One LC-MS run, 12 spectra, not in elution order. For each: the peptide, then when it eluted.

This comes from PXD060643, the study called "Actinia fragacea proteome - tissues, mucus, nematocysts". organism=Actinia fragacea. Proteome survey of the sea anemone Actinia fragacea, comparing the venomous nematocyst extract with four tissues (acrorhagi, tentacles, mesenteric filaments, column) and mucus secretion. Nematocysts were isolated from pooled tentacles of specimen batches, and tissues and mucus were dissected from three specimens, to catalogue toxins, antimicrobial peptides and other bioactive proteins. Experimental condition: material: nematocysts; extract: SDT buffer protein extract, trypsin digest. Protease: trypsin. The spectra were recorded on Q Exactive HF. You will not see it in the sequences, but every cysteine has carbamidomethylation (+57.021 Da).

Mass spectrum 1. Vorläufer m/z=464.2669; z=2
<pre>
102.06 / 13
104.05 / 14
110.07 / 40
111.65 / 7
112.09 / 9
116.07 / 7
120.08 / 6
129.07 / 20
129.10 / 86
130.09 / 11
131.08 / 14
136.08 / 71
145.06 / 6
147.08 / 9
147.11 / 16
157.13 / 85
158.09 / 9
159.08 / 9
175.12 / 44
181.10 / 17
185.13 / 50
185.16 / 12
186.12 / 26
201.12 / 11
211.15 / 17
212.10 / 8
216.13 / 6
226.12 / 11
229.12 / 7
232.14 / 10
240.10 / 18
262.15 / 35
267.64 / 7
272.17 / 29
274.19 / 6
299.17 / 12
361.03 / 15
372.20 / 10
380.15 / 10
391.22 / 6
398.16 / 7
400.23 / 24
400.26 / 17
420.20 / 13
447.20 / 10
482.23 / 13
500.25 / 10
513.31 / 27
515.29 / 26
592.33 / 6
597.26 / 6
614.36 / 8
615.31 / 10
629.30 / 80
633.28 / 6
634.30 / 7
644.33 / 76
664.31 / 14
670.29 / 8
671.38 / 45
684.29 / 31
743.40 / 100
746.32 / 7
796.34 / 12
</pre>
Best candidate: ALVEDRPK
Confidence in the match: 98%
Also possible: none close
Assigned peaks: 147.11 = y1 | 400.26 = y3 | 515.29 = y4 | 644.33 = y5 | 743.40 = y6 | 372.20 = y6²⁺ | 185.13 = b2 | 391.22 = b7²⁺ | 129.10 = y1-H2O | 130.09 = y1-NH3 | 157.13 = a2 | 500.25 = int VEDR | 102.06 = immonium E | 112.09 = immonium R-NH3
Eluted at 12.4 min

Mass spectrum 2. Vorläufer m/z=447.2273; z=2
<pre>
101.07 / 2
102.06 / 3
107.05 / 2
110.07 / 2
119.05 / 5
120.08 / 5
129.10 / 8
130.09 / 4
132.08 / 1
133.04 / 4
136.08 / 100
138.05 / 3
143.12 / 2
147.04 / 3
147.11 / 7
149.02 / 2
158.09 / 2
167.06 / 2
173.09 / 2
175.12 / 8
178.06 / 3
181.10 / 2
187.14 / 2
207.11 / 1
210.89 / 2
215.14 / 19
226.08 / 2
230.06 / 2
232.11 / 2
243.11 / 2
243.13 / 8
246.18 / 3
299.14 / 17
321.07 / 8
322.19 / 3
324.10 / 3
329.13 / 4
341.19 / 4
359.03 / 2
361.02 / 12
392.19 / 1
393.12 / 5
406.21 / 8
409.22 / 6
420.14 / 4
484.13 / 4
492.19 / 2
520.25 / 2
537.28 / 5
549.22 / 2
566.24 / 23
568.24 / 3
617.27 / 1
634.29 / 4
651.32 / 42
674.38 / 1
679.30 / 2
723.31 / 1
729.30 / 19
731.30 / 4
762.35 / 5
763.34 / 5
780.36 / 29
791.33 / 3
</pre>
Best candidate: IENQSFR
Confidence in the match: 99%
Also possible: none close
Assigned peaks: 175.12 = y1 | 322.19 = y2 | 409.22 = y3 | 537.28 = y4 | 651.32 = y5 | 780.36 = y6 | 243.13 = b2 | 158.09 = y1-NH3 | 392.19 = y3-NH3 | 520.25 = y4-NH3 | 634.29 = y5-NH3 | 762.35 = y6-H2O | 763.34 = y6-NH3 | 215.14 = a2 | 101.07 = immonium Q | 102.06 = immonium E | 120.08 = immonium F
Eluted at 15.0 min

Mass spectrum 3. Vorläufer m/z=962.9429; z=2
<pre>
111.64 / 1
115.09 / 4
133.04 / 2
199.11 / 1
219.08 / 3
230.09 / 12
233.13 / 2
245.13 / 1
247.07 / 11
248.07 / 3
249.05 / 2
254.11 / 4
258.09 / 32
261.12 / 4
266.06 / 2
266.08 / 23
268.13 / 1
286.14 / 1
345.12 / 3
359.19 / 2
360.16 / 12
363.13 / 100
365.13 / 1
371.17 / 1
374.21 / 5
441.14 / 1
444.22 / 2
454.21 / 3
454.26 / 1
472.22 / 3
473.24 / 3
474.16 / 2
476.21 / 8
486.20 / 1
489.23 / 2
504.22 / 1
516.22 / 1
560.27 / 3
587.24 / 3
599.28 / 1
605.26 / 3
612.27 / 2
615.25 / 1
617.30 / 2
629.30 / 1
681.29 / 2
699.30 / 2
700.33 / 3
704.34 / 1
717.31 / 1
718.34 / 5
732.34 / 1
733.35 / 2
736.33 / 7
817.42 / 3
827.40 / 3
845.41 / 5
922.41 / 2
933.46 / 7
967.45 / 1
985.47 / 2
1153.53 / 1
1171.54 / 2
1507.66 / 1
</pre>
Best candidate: DMLLSGTPTSWPYLPCS
Confidence in the match: 99%
Also possible: none close
Assigned peaks: 266.08 = y2 | 363.13 = y3 | 476.21 = y4 | 736.33 = y6 | 922.41 = y7 | 247.07 = b2 | 360.16 = b3 | 473.24 = b4 | 560.27 = b5 | 617.30 = b6 | 718.34 = b7 | 248.07 = y2-H2O | 345.12 = y3-H2O | 599.28 = b6-H2O | 700.33 = b7-H2O | 985.47 = b10-H2O | 1171.54 = b11-H2O | 219.08 = a2 | 199.11 = int TP | 230.09 = int PC-CO | 233.13 = int PY-CO | 245.13 = int ML | 258.09 = int PC | 261.12 = int PY | 268.13 = int PTS-H2O | 286.14 = int PTS | 359.19 = int LSGT | 371.17 = int SWP | 374.21 = int PYL | 472.22 = int PTSW | 133.04 = immonium C(cam)
Eluted at 77.5 min

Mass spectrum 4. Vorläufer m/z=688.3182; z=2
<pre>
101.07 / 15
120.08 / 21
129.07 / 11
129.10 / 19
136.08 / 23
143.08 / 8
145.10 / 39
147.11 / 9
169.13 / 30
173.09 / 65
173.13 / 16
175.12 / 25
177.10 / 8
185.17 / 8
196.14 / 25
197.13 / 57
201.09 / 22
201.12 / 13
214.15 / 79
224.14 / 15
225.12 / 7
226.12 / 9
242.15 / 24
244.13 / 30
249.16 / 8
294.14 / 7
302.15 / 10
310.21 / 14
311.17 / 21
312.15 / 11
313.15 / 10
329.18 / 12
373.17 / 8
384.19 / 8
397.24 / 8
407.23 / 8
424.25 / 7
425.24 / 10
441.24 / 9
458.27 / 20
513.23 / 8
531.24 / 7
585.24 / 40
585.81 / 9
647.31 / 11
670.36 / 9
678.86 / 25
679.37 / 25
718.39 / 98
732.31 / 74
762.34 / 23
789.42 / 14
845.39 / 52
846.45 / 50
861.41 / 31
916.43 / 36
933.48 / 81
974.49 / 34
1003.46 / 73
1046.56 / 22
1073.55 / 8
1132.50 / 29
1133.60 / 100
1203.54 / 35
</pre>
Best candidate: TAAESALFSCYR
Confidence in the match: 99%
Also possible: none close
Assigned peaks: 175.12 = y1 | 585.24 = y4 | 732.31 = y5 | 845.39 = y6 | 916.43 = y7 | 1003.46 = y8 | 1132.50 = y9 | 1203.54 = y10 | 173.09 = b2 | 244.13 = b3 | 373.17 = b4 | 531.24 = b6 | 226.12 = b3-H2O | 513.23 = b6-H2O | 145.10 = a2 | 120.08 = immonium F | 136.08 = immonium Y
Eluted at 46.8 min

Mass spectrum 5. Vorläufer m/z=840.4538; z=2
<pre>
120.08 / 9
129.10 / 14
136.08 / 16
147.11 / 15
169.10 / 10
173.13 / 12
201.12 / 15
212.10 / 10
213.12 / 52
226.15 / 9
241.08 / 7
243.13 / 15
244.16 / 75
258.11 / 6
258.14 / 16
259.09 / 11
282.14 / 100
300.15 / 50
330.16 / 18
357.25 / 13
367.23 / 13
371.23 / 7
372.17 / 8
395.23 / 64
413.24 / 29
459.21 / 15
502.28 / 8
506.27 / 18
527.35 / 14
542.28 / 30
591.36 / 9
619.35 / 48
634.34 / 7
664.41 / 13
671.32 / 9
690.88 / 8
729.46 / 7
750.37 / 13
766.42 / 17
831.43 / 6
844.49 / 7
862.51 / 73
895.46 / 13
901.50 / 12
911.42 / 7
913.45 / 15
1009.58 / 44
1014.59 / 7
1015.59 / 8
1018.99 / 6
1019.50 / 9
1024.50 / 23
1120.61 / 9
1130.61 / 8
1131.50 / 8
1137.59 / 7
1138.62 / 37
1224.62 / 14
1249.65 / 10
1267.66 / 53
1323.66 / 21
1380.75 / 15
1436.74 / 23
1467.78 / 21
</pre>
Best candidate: [+42.0106]-AVSLEEFPTHGLLPK
Confidence in the match: 99%
Also possible: none close
Assigned peaks: 147.11 = y1 | 244.16 = y2 | 357.25 = y3 | 527.35 = y5 | 664.41 = y6 | 862.51 = y8 | 1009.58 = y9 | 1138.62 = y10 | 1267.66 = y11 | 634.34 = y11²⁺ | 1380.75 = y12 | 690.88 = y12²⁺ | 1467.78 = y13 | 213.12 = b2 | 300.15 = b3 | 413.24 = b4 | 542.28 = b5 | 671.32 = b6 | 1323.66 = b12 | 1436.74 = b13 | 129.10 = y1-H2O | 226.15 = y2-H2O | 1120.61 = y10-H2O | 1249.65 = y11-H2O | 282.14 = b3-H2O | 395.23 = b4-H2O | 173.13 = int SL-CO | 201.12 = int SL | 241.08 = int EE-H2O | 243.13 = int LE | 259.09 = int EE | 330.16 = int SLE | 372.17 = int LEE | 459.21 = int SLEE | 506.27 = int PTHGL | 619.35 = int PTHGLL | 120.08 = immonium F
Eluted at 74.0 min

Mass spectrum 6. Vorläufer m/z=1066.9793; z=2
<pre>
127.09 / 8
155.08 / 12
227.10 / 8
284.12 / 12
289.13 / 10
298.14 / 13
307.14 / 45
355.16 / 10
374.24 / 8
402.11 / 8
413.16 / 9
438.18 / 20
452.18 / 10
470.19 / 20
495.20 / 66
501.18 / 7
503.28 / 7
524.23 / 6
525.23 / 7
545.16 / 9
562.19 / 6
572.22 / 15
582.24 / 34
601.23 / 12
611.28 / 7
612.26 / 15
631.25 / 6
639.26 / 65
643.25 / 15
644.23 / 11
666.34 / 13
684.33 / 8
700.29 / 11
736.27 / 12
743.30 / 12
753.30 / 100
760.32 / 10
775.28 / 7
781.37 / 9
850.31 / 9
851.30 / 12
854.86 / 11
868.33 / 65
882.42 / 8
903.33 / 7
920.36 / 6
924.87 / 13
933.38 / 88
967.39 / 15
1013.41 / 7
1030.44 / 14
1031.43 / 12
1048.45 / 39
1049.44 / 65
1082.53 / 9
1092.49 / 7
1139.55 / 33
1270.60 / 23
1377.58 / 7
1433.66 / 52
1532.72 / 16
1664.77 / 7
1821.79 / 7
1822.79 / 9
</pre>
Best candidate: GPEADMVYMGSLTDYENLK
Confidence in the match: 99%
Also possible: none close
Assigned peaks: 374.24 = y3 | 503.28 = y4 | 666.34 = y5 | 781.37 = y6 | 882.42 = y7 | 1082.53 = y9 | 1139.55 = y10 | 1270.60 = y11 | 1433.66 = y12 | 1532.72 = y13 | 155.08 = b2 | 284.12 = b3 | 355.16 = b4 | 470.19 = b5 | 601.23 = b6 | 700.29 = b7 | 452.18 = b5-H2O | 127.09 = a2 | 298.14 = int PEA | 413.16 = int PEAD
Eluted at 72.3 min

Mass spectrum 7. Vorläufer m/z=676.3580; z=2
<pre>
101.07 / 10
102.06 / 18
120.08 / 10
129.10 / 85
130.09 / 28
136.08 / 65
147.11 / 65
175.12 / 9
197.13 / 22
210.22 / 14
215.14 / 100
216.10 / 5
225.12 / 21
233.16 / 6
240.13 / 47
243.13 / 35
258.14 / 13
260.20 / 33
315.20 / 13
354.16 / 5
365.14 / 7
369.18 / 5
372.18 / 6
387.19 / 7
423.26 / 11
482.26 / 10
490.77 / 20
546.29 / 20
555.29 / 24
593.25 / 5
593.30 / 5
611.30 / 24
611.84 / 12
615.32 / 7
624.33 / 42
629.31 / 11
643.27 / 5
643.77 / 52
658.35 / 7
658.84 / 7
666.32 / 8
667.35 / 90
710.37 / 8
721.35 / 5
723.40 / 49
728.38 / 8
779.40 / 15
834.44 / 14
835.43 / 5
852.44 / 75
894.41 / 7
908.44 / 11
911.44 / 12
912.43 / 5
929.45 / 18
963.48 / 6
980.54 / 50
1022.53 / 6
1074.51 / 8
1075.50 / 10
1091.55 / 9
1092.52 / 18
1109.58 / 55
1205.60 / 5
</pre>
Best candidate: EIEKEVSNYLK
Confidence in the match: 99%
Also possible: none close
Assigned peaks: 147.11 = y1 | 260.20 = y2 | 423.26 = y3 | 624.33 = y5 | 723.40 = y6 | 852.44 = y7 | 980.54 = y8 | 490.77 = y8²⁺ | 1109.58 = y9 | 555.29 = y9²⁺ | 611.84 = y10²⁺ | 243.13 = b2 | 372.18 = b3 | 629.31 = b5 | 728.38 = b6 | 929.45 = b8 | 1092.52 = b9 | 1205.60 = b10 | 129.10 = y1-H2O | 130.09 = y1-NH3 | 834.44 = y7-H2O | 546.29 = y9-H2O²⁺ | 225.12 = b2-H2O | 354.16 = b3-H2O | 482.26 = b4-H2O | 611.30 = b5-H2O | 710.37 = b6-H2O | 911.44 = b8-H2O | 912.43 = b8-NH3 | 1074.51 = b9-H2O | 1075.50 = b9-NH3 | 102.06 = a1 | 215.14 = a2 | 667.35 = prec-H2O²⁺ | 240.13 = int EK-H2O | 258.14 = int EK | 365.14 = int SNY | 369.18 = int EKE-H2O | 387.19 = int EKE | 136.08 = immonium Y
Eluted at 38.3 min

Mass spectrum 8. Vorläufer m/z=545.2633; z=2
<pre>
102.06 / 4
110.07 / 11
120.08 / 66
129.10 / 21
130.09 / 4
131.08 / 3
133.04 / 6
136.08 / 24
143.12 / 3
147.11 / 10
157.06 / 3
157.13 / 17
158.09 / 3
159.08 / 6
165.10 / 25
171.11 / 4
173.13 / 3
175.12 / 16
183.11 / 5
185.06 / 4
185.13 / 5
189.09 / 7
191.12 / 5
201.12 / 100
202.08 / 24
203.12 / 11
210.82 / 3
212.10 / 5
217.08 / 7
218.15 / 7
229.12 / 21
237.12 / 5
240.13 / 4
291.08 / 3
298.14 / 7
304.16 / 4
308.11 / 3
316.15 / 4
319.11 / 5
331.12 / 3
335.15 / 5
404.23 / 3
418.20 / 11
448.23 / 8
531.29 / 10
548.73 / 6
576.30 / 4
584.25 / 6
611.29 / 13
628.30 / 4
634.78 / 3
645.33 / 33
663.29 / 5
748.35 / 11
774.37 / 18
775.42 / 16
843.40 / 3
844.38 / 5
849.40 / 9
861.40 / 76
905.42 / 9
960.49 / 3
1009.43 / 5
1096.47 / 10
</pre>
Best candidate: DLSENLNER
Confidence in the match: 99%
Also possible: none close
Assigned peaks: 175.12 = y1 | 304.16 = y2 | 418.20 = y3 | 531.29 = y4 | 645.33 = y5 | 774.37 = y6 | 861.40 = y7 | 229.12 = b2 | 316.15 = b3 | 158.09 = y1-NH3 | 628.30 = y5-NH3 | 843.40 = y7-H2O | 844.38 = y7-NH3 | 298.14 = b3-H2O | 201.12 = a2 | 189.09 = int SE-CO | 217.08 = int SE | 331.12 = int SEN | 102.06 = immonium E
Eluted at 27.7 min

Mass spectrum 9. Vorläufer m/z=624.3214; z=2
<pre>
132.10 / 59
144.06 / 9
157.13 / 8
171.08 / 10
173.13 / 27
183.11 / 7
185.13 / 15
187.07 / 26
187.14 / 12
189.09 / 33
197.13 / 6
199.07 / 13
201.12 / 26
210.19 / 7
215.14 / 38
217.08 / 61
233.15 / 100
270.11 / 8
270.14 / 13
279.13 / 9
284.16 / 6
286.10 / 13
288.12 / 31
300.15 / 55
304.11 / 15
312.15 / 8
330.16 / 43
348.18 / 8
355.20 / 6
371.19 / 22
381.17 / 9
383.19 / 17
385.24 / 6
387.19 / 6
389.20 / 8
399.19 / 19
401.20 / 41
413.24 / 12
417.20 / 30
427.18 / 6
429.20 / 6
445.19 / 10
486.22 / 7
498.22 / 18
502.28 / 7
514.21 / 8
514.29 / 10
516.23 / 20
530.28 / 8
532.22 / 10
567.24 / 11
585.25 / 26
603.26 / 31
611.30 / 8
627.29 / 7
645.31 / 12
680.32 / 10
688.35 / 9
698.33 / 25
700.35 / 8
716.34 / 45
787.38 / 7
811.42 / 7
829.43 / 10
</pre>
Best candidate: LSSEIDAIADTL
Confidence in the match: 99%
Also possible: none close
Assigned peaks: 132.10 = y1 | 233.15 = y2 | 348.18 = y3 | 201.12 = b2 | 417.20 = b4 | 530.28 = b5 | 645.31 = b6 | 716.34 = b7 | 829.43 = b8 | 215.14 = y2-H2O | 330.16 = y3-H2O | 401.20 = y4-H2O | 514.29 = y5-H2O | 700.35 = y7-H2O | 183.11 = b2-H2O | 270.14 = b3-H2O | 399.19 = b4-H2O | 627.29 = b6-H2O | 698.33 = b7-H2O | 811.42 = b8-H2O | 173.13 = a2 | 389.20 = a4 | 502.28 = a5 | 688.35 = a7 | 157.13 = int AI-CO | 185.13 = int AI | 187.07 = int DA | 189.09 = int SE-CO | 199.07 = int SE-H2O | 217.08 = int SE | 270.11 = int ADT-H2O | 286.10 = int SSE-H2O | 288.12 = int ADT | 300.15 = int IDA | 304.11 = int SSE | 371.19 = int DAIA | 413.24 = int IDAI | 429.20 = int EIDA | 445.19 = int SEID
Eluted at 75.2 min

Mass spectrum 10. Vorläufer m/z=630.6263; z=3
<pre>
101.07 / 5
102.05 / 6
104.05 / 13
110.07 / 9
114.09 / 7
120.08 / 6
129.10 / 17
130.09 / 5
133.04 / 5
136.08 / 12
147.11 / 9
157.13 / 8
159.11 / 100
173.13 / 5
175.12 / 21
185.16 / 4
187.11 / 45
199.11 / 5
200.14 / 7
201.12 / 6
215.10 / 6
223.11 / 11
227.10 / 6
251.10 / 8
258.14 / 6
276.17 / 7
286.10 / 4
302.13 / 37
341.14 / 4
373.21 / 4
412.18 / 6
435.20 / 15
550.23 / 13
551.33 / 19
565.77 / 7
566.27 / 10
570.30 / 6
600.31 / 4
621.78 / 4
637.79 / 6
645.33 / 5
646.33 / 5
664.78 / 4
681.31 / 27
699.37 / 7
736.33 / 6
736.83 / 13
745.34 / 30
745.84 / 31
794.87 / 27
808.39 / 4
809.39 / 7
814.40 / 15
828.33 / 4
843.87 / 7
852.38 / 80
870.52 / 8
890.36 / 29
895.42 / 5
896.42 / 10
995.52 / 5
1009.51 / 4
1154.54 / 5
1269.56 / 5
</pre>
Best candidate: SVDVQSLRDPQDDMER
Confidence in the match: 99%
Also possible: none close
Assigned peaks: 175.12 = y1 | 435.20 = y3 | 550.23 = y4 | 890.36 = y7 | 637.79 = y10²⁺ | 681.31 = y11²⁺ | 745.34 = y12²⁺ | 794.87 = y13²⁺ | 852.38 = y14²⁺ | 187.11 = b2 | 302.13 = b3 | 736.33 = y12-H2O²⁺ | 736.83 = y12-NH3²⁺ | 843.87 = y14-NH3²⁺ | 159.11 = a2 | 173.13 = int SL-CO | 201.12 = int SL | 215.10 = int VD | 341.14 = int DPQ | 101.07 = immonium Q | 102.05 = immonium E | 104.05 = immonium M | 745.84 = y12²⁺ iso1
Eluted at 38.9 min

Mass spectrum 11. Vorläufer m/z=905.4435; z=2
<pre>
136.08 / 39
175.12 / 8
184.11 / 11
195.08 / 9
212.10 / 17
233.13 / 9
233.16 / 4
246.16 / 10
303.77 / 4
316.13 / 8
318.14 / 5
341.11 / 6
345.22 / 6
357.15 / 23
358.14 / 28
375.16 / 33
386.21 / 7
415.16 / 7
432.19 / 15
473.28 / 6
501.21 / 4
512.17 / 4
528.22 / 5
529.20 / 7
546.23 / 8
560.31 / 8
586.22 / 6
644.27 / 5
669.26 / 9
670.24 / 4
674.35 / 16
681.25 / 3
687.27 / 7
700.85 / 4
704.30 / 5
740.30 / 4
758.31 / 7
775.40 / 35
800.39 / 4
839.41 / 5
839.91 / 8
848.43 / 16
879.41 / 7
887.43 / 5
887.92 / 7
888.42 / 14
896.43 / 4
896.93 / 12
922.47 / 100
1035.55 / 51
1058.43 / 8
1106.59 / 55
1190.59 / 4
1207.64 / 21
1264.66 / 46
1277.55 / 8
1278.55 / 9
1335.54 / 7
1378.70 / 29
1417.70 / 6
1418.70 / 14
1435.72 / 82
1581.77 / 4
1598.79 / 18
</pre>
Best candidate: NPYGNGTAIFTNSGAVAR
Confidence in the match: 99%
Also possible: none close
Assigned peaks: 175.12 = y1 | 246.16 = y2 | 345.22 = y3 | 473.28 = y5 | 560.31 = y6 | 674.35 = y7 | 775.40 = y8 | 922.47 = y9 | 1035.55 = y10 | 1106.59 = y11 | 1207.64 = y12 | 1264.66 = y13 | 1378.70 = y14 | 1435.72 = y15 | 1598.79 = y16 | 848.43 = y17²⁺ | 212.10 = b2 | 375.16 = b3 | 432.19 = b4 | 546.23 = b5 | 704.30 = b7 | 888.42 = b9 | 1418.70 = y15-NH3 | 1581.77 = y16-NH3 | 839.41 = y17-H2O²⁺ | 839.91 = y17-NH3²⁺ | 195.08 = b2-NH3 | 357.15 = b3-H2O | 358.14 = b3-NH3 | 415.16 = b4-NH3 | 528.22 = b5-H2O | 529.20 = b5-NH3 | 586.22 = b6-NH3 | 687.27 = b7-NH3 | 758.31 = b8-NH3 | 184.11 = a2 | 896.43 = prec-H2O²⁺ | 896.93 = prec-NH3²⁺ | 318.14 = int PYG | 136.08 = immonium Y
Eluted at 47.5 min

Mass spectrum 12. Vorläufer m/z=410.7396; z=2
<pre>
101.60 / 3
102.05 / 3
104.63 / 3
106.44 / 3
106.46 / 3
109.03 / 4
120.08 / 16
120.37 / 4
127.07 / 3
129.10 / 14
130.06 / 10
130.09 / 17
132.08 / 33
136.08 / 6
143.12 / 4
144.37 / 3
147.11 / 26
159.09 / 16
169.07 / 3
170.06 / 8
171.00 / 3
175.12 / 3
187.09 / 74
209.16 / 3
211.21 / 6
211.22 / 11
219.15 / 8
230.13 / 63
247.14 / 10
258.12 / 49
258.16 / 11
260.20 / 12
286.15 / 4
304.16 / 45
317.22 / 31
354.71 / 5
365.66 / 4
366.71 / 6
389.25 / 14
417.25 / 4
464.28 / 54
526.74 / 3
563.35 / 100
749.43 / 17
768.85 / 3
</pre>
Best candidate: AWVFGLK
Confidence in the match: 99%
Also possible: none close
Assigned peaks: 147.11 = y1 | 260.20 = y2 | 317.22 = y3 | 464.28 = y4 | 563.35 = y5 | 749.43 = y6 | 258.12 = b2 | 129.10 = y1-H2O | 130.09 = y1-NH3 | 366.71 = y6-NH3²⁺ | 230.13 = a2 | 219.15 = int VF-CO | 247.14 = int VF | 258.16 = int WV-CO | 286.15 = int WV | 304.16 = int VFG | 417.25 = int VFGL | 120.08 = immonium F | 159.09 = immonium W
Eluted at 57.8 min